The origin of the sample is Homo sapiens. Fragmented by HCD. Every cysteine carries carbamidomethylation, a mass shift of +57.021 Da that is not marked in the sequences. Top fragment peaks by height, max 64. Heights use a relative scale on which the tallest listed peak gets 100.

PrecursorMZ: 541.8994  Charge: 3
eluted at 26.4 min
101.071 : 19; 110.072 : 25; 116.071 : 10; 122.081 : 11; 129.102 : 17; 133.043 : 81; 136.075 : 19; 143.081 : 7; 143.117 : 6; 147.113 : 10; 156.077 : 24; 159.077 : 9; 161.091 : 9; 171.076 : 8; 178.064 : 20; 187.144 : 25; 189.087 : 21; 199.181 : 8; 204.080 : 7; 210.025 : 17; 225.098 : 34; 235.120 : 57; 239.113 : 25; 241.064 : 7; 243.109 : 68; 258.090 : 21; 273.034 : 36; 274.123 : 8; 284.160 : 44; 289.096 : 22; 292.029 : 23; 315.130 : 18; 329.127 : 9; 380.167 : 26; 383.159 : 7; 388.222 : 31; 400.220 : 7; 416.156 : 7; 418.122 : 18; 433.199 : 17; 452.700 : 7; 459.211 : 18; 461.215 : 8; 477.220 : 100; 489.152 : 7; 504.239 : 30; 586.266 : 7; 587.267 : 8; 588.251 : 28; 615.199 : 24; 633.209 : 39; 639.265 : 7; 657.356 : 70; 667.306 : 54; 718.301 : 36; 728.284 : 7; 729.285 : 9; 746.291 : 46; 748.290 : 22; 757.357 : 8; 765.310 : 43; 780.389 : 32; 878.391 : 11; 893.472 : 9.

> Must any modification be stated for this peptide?
The answer is no.

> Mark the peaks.
ion	m/z
y1 +H	156.077
y2 +S	243.109
y3 +H	380.167
y4 +P	477.220
y4++	239.113
y6 +CQ	765.310
y6++	383.159
y7 +L	878.391
b2 +CP	258.090
b3 +C	418.122
b4 +A	489.152
b6 +SG	633.209
b7 +L	746.291
y2-H2O	225.098
y4-H2O	459.211
y5-H2O	587.267
y5-NH3	588.251
y6-NH3	748.290
b6-H2O	615.199
b7-H2O	728.284
a1	133.043
a7	718.301
internal AS	159.077
internal PH	235.120
internal LC	274.123
internal CQ	289.096
internal PCA	329.127
internal PCASGL	586.266
immonium Q	101.071
immonium H	110.072

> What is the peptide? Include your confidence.
CPCASGLLCQPHSH
ID confidence: high
Other possibilities: none

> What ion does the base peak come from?
m/z 477.220 represents y4, namely the last 4 residues (PHSH), charge 1+.